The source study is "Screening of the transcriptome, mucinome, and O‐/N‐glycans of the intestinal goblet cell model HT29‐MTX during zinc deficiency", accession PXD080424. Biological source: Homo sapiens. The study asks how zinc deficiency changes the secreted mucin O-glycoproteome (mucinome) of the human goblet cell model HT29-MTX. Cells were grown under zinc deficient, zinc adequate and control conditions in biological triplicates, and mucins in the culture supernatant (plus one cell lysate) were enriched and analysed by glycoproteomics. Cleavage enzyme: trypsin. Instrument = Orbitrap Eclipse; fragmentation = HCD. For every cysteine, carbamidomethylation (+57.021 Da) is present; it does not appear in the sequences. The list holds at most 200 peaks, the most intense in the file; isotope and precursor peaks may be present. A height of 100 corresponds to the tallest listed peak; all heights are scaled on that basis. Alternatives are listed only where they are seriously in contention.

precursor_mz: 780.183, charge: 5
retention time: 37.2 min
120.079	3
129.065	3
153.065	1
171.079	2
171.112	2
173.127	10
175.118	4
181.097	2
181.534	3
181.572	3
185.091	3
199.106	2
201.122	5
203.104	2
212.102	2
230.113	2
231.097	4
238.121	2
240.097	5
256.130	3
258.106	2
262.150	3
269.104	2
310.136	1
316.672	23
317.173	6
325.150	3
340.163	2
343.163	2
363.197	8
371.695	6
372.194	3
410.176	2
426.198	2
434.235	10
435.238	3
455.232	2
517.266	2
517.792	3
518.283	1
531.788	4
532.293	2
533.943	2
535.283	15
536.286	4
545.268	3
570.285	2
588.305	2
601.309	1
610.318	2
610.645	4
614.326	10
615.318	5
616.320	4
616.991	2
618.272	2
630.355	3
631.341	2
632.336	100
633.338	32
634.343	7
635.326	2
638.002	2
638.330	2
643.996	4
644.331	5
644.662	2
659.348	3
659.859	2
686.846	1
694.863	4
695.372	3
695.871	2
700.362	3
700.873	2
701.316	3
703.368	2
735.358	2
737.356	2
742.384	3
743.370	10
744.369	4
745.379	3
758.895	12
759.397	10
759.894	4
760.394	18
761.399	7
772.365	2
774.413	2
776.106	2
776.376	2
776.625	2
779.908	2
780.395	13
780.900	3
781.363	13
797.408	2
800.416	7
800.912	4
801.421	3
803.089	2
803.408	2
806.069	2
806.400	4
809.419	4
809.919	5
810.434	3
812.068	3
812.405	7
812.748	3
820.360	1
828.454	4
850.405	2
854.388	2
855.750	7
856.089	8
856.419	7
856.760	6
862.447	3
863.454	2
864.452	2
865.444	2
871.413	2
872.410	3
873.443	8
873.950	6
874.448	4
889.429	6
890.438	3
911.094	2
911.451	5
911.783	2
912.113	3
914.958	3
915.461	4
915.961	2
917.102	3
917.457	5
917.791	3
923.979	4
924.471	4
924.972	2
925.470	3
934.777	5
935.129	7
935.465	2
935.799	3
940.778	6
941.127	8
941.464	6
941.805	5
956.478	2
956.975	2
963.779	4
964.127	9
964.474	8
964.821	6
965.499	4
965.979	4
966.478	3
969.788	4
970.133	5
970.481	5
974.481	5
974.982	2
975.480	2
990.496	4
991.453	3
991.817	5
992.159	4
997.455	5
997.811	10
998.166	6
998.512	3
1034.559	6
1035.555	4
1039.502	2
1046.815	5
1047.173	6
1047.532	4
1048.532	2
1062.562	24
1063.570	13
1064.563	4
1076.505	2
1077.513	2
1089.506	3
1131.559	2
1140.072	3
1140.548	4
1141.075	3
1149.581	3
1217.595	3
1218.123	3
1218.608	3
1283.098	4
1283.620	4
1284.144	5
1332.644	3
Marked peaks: 175.118: y1+, 262.150: y2+, 363.197: y3+, 434.235: y4+, 535.283: y5+, 632.336: y6+, 316.672: y6++, 760.394: y7+, 889.429: y8+, 990.496: y9+, 1077.513: y10+, 1332.644: y13+, 1076.505: y20++, 1140.548: y21++, 991.453: y28+++, 201.122: b2+, 630.355: b6+, 828.454: b8+, 1062.562: b10+, 531.788: b10++, 659.348: b13++, 694.863: b14++, 758.895: b15++, 809.419: b16++, 873.443: b17++, 923.979: b18++, 974.481: b19++, 1217.595: b23++, 812.068: b23+++, 855.750: b24+++, 917.102: b26+++, 940.778: b27+++, 969.788: b28+++, 517.266: y5-H2O+, 614.326: y6-H2O+, 615.318: y6-NH3+, 742.384: y7-H2O+, 743.370: y7-NH3+, 371.695: y7-H2O++, 871.413: y8-H2O+, 872.410: y8-NH3+, 810.434: b8-H2O+, 800.416: b16-H2O++, 864.452: b17-H2O++, 914.958: b18-H2O++, 915.461: b18-NH3++, 965.499: b19-H2O++, 965.979: b19-NH3++, 1039.502: b20-NH3++, 1140.072: b22-H2O++, 173.127: a2+, 129.065: internal GA, 171.112: internal VA, 181.097: internal PT-H2O, 185.091: internal PS, 199.106: internal PT, 203.104: internal TT, 212.102: internal QT-H2O, 230.113: internal QT, 231.097: internal TE, 240.097: internal EQ-H2O, 256.130: internal PTG, 258.106: internal EQ, 269.104: internal HM, 340.163: internal TTH, 120.079: imm(F), 317.173: y6++ isotope, 372.194: y7-H2O++ isotope, 435.238: y4+ isotope, 532.293: b10++ isotope, 536.286: y5+ isotope, 616.320: y6-NH3+ isotope, 633.338: y6+ isotope, 634.343: y6+ 2nd isotope, 744.369: y7-NH3+ isotope, 745.379: y7-NH3+ 2nd isotope, 759.397: b15++ isotope, 759.894: b15++ 2nd isotope, 761.399: y7+ isotope, 800.912: b16-H2O++ isotope, 801.421: b16-H2O++ 2nd isotope, 809.919: b16++ isotope, 812.405: b23+++ isotope, 856.089: b24+++ isotope, 856.419: b24+++ 2nd isotope, 856.760: b24+++ 3rd isotope, 873.950: b17++ isotope, 874.448: b17++ 2nd isotope, 890.438: y8+ isotope, 915.961: b18-NH3++ isotope, 966.478: b19-NH3++ isotope, 974.982: b19++ isotope, 975.480: b19++ 2nd isotope, 1063.570: b10+ isotope
Candidate: TVATTRPTPHPTGAQTQTTFTTHMPSASTEQPTATSR, high
PTMs: none
Share of listed intensity explained: 63%
Cleavages seen: 25 of 36
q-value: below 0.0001
Taxon: Homo sapiens